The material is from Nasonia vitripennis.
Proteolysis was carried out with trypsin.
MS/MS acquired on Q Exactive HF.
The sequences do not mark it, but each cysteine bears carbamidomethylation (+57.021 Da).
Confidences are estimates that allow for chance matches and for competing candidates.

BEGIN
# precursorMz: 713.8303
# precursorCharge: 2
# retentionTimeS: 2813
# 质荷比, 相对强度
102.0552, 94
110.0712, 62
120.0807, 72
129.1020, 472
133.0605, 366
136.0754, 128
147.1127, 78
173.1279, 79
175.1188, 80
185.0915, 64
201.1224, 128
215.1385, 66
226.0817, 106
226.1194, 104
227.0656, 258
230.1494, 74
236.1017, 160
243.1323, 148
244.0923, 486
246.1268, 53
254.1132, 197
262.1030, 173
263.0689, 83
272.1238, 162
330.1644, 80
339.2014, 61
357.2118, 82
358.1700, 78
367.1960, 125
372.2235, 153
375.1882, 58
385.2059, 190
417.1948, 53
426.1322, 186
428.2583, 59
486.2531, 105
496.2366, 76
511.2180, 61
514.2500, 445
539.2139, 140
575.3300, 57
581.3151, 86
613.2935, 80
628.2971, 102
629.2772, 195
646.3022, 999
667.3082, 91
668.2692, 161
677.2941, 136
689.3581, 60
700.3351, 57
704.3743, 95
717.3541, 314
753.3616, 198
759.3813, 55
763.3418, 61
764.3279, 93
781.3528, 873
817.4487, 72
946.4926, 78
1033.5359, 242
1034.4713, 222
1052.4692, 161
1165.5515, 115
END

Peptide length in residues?
Number of residues: 12.

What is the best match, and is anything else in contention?
* NKDM(+15.99)YIPSSLEN: 0.99

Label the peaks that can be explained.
{"133.0605": "y1+", "262.1030": "y2+", "375.1882": "y3+", "646.3022": "y6+", "759.3813": "y7+", "358.1700": "b3+", "668.2692": "b5+", "781.3528": "b6+", "1052.4692": "b9+", "1165.5515": "b10+", "244.0923": "y2-H2O+", "628.2971": "y6-H2O+", "629.2772": "y6-NH3+", "226.1194": "b2-NH3+", "717.3541": "b6-CH4SO+", "763.3418": "b6-H2O+", "764.3279": "b6-NH3+", "753.3616": "a6+", "173.1279": "internal SL-CO", "185.0915": "internal PS", "201.1224": "internal SL", "215.1385": "internal LE-CO", "243.1323": "internal LE", "254.1132": "internal PSS-H2O", "263.0689": "internal DM(+15.99)", "272.1238": "internal PSS", "330.1644": "internal SLE", "385.2059": "internal IPSS", "417.1948": "internal SSLE", "426.1322": "internal DM(+15.99)Y", "514.2500": "internal PSSLE", "539.2139": "internal DM(+15.99)YI", "102.0552": "immonium E", "136.0754": "immonium Y"}

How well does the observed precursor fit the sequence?
The computed m/z is 713.8296; the error is therefore +1.0 ppm.

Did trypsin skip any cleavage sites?
Uncut after K2; total 1.

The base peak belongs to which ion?
m/z 646.3022 = y6+; the last 6 residues (PSSLEN), charge 1+.

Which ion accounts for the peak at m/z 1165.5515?
m/z 1165.5515 is b10+: the first 10 residues (NKDMYIPSSL), charge 1+.